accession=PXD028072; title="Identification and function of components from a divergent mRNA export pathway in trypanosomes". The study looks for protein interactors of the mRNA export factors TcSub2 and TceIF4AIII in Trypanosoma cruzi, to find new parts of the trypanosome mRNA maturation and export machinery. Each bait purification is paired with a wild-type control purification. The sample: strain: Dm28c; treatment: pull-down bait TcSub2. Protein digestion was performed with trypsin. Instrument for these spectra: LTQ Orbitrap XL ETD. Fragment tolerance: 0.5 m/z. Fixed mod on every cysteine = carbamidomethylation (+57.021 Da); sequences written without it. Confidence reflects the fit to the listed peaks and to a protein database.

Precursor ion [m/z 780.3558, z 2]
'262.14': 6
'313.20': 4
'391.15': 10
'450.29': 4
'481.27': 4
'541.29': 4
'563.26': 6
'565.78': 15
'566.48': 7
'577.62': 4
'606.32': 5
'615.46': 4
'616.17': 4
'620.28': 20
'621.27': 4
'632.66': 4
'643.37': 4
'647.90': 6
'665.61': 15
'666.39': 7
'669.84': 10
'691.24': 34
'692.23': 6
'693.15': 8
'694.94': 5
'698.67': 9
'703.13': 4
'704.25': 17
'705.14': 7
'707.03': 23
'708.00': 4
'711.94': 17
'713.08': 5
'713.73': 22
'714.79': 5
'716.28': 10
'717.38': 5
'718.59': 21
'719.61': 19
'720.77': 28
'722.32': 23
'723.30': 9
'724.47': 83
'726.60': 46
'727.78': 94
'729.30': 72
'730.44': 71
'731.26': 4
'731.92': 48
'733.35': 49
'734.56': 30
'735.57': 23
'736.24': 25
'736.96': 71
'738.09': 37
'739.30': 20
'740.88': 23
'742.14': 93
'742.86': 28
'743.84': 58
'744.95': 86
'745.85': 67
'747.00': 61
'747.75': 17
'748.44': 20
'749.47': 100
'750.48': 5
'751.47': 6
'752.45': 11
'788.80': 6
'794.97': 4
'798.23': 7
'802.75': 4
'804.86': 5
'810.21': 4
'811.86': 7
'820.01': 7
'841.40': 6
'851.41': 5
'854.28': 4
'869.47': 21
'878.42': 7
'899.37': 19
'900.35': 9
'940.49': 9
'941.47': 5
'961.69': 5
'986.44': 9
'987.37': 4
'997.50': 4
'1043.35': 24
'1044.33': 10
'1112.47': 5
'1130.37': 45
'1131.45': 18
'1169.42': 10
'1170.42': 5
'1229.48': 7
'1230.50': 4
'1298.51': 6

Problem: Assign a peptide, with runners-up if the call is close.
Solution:
1) GATTVSGSHAAGGDESR: confident

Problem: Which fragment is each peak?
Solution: y2+ (262.14) | b4-H2O+ (313.20) | y3+ (391.15) | y9++ (450.29) | y5+ (563.26) | y12++ (565.78) | y6+ (620.28) | y6+ 13C (621.27) | b8-H2O+ (643.37) | y7+ (691.24) | y7+ 13C (692.23) | y15++ (716.28) | b9+ (798.23) | b10-H2O+ (851.41) | b10+ (869.47) | y9+ (899.37) | y9+ 13C (900.35) | b11+ (940.49) | b11+ 13C (941.47) | y10+ (986.44) | y10+ 13C (987.37) | b12+ (997.50) | y11+ (1043.35) | y11+ 13C (1044.33) | y12-H2O+ (1112.47) | y12+ (1130.37) | y12+ 13C (1131.45) | b14+ (1169.42) | b14+ 13C (1170.42) | y13+ (1229.48) | y13+ 13C (1230.50) | b15+ (1298.51)

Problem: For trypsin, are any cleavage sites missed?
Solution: Missed cleavages: none.

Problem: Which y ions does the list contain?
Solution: y2, y3, y5, y6, y7, y9, y10, y11, y12, y13 and y15.

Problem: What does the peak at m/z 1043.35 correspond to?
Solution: m/z 1043.35, ion y11+, the last 11 residues (GSHAAGGDESR), charge 1+.

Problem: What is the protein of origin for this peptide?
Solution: Vacuolar protein sorting-associated protein 13 VPS13 adaptor binding domain-containing protein (TCDM_08061, V5AT23), residues 2168 to 2184.